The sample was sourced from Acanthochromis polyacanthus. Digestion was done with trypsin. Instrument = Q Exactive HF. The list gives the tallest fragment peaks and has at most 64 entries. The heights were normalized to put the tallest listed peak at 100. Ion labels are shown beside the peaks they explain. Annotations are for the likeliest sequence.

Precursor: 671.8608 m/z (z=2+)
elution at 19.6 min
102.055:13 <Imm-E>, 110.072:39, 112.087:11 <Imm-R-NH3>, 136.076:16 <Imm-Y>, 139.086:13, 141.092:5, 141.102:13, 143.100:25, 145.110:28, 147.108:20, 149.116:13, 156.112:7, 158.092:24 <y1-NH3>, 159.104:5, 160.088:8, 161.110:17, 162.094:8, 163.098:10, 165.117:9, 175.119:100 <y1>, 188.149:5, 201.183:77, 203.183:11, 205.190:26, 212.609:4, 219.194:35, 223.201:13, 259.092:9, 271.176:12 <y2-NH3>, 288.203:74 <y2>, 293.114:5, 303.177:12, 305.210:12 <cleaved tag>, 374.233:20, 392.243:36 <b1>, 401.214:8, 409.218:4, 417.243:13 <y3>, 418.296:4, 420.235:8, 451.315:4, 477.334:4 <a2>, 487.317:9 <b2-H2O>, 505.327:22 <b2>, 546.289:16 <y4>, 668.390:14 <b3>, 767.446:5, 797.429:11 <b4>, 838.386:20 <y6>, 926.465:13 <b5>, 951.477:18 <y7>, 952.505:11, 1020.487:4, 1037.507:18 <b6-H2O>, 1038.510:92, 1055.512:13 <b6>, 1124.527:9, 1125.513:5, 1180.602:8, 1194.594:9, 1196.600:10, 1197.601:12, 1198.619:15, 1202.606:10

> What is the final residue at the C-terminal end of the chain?
Arginine (R).

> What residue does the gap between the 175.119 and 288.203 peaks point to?
Subtraction gives 113.084, which matches the residue mass of leucine or isoleucine (L/I) (113.084).

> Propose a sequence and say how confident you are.
[iTRAQ8plex]-SIYEEELR (very high)

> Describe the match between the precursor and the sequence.
Calc. m/z 671.8614, error -0.9 ppm.

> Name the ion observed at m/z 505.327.
The ion observed at m/z 505.327 is b2. It represents the first 2 residues (SI), charge 1+.

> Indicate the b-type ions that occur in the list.
b1, b2, b3, b4, b5 and b6.

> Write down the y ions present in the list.
y1, y2, y3, y4, y6 and y7.